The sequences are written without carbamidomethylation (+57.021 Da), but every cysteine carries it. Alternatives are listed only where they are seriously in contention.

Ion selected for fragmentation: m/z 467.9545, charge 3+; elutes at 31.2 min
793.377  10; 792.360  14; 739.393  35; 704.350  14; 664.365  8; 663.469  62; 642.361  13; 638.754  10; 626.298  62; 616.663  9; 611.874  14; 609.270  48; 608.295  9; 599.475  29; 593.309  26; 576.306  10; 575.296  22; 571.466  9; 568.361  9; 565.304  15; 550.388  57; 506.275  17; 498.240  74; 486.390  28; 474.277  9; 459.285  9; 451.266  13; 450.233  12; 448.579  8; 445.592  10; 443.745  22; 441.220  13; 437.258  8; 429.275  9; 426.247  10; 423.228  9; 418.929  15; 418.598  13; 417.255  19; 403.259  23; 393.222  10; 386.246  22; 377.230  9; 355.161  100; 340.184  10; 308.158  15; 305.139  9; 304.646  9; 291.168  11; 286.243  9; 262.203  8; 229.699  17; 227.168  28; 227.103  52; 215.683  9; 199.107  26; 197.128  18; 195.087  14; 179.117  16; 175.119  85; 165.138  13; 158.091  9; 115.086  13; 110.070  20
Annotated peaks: y1+ at 175.119 | y3+ at 441.220 | y4+ at 498.240 | y5+ at 626.298 | y6+ at 739.393 | y10++ at 611.874 | b4+ at 550.388 | b5+ at 663.469 | y1-NH3+ at 158.091 | y5-H2O+ at 608.295 | y5-NH3+ at 609.270 | y5-H2O++ at 304.646 | y5-NH3++ at 305.139 | y8-H2O++ at 474.277 | b4-CH4SO+ at 486.390 | b5-CH4SO+ at 599.475 | Imm-H at 110.070
Candidate: [Dimethyl:2H(4)]-M[Oxidation]K[Dimethyl:2H(4)]PILLQGHER
Confidence: fairly high
Molecular formula: C62H100[2H]8N18O16S
Calculated monoisotopic mass: 1400.8414 Da
Intensity explained: 43%
Backbone bonds with an ion: 7 of 10
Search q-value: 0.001
Organism: Mus musculus

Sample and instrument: Organism: Mus musculus. Sample details: strain: C57BL/6; material: primary cortical neurons (embryonic, 7 days in vitro); medium: neurobasal medium with B27; extract: N-terminal peptide enrichment (TAILS); fraction: fraction 1. The peptides come from proteins digested with trypsin. Instrument: LTQ Orbitrap, HCD.